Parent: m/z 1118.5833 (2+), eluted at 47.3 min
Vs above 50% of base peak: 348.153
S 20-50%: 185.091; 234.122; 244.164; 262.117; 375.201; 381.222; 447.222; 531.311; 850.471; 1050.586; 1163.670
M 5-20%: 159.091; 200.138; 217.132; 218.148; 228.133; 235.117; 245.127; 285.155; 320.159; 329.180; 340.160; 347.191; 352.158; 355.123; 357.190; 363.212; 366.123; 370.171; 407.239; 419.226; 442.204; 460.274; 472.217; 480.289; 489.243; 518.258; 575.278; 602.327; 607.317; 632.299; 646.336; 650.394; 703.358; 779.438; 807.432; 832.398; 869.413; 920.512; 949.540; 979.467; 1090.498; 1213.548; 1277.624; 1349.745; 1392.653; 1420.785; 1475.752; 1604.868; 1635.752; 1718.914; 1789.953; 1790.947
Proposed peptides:
1) (+26)-TGYVAGGPSAWLTVAEGIVHPK (0.90)
Mods: an acetaldehyde adduct on the N-terminus | Calculated mass: 2235.1688 Da | Precursor mass error: -7.5 ppm | Source protein: Thioredoxin domain-containing protein (Fjoh_1422, A5FK10) | Protein's organism: Flavobacterium johnsoniae | Precursor neutral mass: 2235.152 Da
Ions assigned: b3 (348.153), b2 (185.091), b4 (447.222), y11 (1163.670), y8 (850.471), y10 (1050.586), y2 (244.164), y3 (381.222), y12 (1349.745), int(VAG) (228.133), a3 (320.159), b5 (518.258), y15 (1604.868), y6 (650.394), y9 (949.540), b7 (632.299), a4 (419.226), y17 (1718.914), y18+i (1790.947), b6 (575.278), int(HP) (235.117), y13 (1420.785), y7 (779.438), y4 (480.289), y18 (1789.953), y3-H2O (363.212), int(VAGG) (285.155), immonium W (159.091), int(GIVH) (407.239), b10-H2O (869.413), int(PSAW) (442.204)

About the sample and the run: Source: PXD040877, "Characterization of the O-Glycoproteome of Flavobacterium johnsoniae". The sample material stems from Flavobacterium johnsoniae UW101. Enzyme: trypsin. Mass spectrometer used: Orbitrap Fusion Lumos.